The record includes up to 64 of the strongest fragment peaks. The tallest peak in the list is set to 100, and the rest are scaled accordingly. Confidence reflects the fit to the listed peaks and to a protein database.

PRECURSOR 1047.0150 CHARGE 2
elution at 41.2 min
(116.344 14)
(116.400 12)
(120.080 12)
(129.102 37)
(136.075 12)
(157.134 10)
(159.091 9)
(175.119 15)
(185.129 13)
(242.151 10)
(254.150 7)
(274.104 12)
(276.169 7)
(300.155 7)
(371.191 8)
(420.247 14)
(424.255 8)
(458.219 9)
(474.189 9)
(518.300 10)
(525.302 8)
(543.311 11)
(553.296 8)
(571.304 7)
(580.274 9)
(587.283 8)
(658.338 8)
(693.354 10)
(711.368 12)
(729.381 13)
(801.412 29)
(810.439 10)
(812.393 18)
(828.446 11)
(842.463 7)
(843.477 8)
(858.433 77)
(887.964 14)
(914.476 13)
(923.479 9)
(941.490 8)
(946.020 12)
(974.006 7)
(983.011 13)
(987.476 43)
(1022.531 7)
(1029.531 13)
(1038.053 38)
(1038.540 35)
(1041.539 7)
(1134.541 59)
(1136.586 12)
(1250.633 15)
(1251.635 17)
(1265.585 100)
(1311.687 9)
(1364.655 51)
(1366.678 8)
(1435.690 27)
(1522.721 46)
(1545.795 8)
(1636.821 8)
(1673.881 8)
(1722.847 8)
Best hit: ALGESLSAVMFEGPGEELTR
Estimated confidence: 0.99
Formula: C90H145N23O32S
Error: +0.4 ppm
Share of listed intensity explained: 58%
Backbone bonds with an ion: 15 of 19
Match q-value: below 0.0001
Source protein: Malonyl CoA-acyl carrier protein transacylase (Amuc_1507, B2UL55)
Position in protein: 38-57
Species: Akkermansia muciniphila
Observed mass: 2092.015 Da
Order not shown by the fragments: A1-L2, P14-E16, E17-L18
What each peak is: 1265.585: y11; 858.433: y8; 1134.541: y10; 1364.655: y12; 1522.721: y14; 987.476: y9; 801.412: y7; 1435.690: y13; 175.119: y1; 185.129: b2; 729.381: b8; 120.080: F immonium; 711.368: b8-H2O; 274.104: int GES; 543.311: a6; 828.446: b9; 810.439: b9-H2O; 157.134: a2; 242.151: b3; 518.300: y4; 458.219: b5; 371.191: b4; 553.296: b6-H2O; 1722.847: y16; 658.338: b7; 276.169: y2; 300.155: int LGE; 571.304: b6

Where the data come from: Sample: Akkermansia muciniphila ATCC BAA-835. Sample conditions: strain: MucT (ATCC BAA-835); material: cells; medium: basal medium; treatment: vehicle control; time: 21 h. Proteins were cut into peptides with trypsin. Acquisition: HCD on Orbitrap Exploris 480.